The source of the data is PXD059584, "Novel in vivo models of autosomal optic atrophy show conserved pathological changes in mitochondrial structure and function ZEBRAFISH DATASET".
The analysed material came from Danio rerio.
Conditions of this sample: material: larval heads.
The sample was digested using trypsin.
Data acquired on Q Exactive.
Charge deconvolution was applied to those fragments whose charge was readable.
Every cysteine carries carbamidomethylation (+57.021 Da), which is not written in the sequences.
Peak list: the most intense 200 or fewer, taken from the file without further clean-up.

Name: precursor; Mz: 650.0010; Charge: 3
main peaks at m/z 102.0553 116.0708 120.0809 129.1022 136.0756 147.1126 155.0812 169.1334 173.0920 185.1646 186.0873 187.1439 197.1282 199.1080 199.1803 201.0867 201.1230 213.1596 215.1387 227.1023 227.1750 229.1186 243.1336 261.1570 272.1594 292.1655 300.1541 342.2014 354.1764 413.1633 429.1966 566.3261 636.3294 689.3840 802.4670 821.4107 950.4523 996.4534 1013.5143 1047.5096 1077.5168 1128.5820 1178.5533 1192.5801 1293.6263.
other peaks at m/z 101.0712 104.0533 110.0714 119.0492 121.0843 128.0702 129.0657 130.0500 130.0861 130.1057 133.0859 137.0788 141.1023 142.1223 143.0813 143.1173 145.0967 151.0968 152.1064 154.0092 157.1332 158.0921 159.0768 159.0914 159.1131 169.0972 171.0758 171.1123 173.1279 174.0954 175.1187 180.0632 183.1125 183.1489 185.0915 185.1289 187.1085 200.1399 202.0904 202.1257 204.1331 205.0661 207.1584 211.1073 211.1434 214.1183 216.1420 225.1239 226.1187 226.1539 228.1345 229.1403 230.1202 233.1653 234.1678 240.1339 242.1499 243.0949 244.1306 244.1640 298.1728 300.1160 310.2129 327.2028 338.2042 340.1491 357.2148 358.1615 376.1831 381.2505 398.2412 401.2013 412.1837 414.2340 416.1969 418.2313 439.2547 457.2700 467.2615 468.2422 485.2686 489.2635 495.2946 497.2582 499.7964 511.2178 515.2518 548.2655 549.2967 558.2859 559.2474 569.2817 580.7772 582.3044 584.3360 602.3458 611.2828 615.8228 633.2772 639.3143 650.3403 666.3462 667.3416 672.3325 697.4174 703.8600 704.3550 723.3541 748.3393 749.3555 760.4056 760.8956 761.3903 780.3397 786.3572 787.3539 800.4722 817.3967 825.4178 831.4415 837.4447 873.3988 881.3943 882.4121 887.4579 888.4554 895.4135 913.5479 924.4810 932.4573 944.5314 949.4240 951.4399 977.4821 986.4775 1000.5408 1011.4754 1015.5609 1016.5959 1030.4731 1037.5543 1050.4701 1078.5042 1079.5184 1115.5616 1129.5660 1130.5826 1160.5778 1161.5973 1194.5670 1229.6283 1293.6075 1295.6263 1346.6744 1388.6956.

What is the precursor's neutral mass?
1946.981 Da. Working: subtract the proton mass 1.00728 from the m/z, then multiply by 3.

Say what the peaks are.
y1+ +P at 116.0708; y2+ +K at 244.1640; y5+ +GM[Oxidation]Y at 611.2828; y6+ +H at 748.3393; y7+ +F at 895.4135; y8+ +T at 996.4534; y9++ +V at 548.2655; y10+ +P at 1192.5801; y11+ +T at 1293.6263; y12++ +L at 703.8600; y13++ +I at 760.4056; b2+ +AE at 201.0867; b3+ +V at 300.1541; b4+ +E at 429.1966; y2-H2O+ at 226.1539; y8-CH4SO+ at 932.4573; y9-H2O+ at 1077.5168; y9-NH3+ at 1078.5042; y10-CH4SO+ at 1128.5820; y11-CH4SO+ at 1229.6283; y12-H2O+ at 1388.6956; a2+ at 173.0920; a3+ at 272.1594; a4+ at 401.2013; internal TPV at 298.1728; internal EVE-H2O at 340.1491; internal VEI at 342.2014; internal EVE at 358.1615; internal PVTFH at 582.3044; E immonium at 102.0553; M immonium at 104.0533; H immonium at 110.0714; F immonium at 120.0809; Y immonium at 136.0756; F immonium isotope at 121.0843; Y immonium isotope at 137.0788; a2+ isotope at 174.0954; b2+ isotope at 202.0904

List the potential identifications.
AEVEILTPVTFHGM[Oxidation]YKP 99%